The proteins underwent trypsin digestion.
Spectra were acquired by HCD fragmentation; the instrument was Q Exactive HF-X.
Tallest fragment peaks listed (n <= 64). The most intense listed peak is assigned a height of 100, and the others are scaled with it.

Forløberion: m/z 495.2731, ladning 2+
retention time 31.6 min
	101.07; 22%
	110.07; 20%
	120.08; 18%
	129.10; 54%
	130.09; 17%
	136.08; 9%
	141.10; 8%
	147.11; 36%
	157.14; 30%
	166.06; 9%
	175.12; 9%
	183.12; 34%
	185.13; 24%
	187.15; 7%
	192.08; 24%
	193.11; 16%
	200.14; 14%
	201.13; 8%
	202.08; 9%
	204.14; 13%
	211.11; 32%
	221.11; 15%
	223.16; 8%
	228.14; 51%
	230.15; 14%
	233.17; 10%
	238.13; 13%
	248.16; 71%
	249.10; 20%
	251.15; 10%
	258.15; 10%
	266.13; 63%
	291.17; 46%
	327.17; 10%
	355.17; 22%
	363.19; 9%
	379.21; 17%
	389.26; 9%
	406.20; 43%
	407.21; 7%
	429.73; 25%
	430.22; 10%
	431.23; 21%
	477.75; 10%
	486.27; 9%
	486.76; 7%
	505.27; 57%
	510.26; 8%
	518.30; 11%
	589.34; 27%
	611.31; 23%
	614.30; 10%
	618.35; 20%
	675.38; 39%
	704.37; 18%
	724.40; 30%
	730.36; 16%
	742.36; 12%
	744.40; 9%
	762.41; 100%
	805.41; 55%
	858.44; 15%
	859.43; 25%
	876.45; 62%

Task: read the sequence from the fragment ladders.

The precursor ion at m/z 495.2731 carries charge 2+, so its neutral mass is 988.532 Da.

Reading from the C-terminal end, the y series starts at water plus a proton (19.018):
y1 175.12: +156.10 = R
y3 389.26: +214.14 = perhaps L/I + T (order unknown)
y4 518.30: +129.04 = E
y5 589.34: +71.04 = A
y6 704.37: +115.03 = D
y7 805.41: +101.04 = T
y8 876.45: +71.04 = A
Interval from the last y ion to the full peptide (MH+): 113.09 = L/I

Combined: LATDAE(214.14 Da)R. These steps give only the mass of each gap. L is written for L/I.

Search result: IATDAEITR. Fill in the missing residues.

IT accounts for the 214.14 gap (calc. 214.132).
The whole peptide comes to 988.519 Da, against 988.532 measured.

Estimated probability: 99%
Fragment matches:
157.14	a2
175.12	y1
185.13	b2
389.26	y3
429.73	y8-H2O²⁺
430.22	y8-NH3²⁺
486.27	p-H2O²⁺
486.76	p-NH3²⁺
518.30	y4
589.34	y5
704.37	y6
805.41	y7
858.44	y8-H2O
859.43	y8-NH3
876.45	y8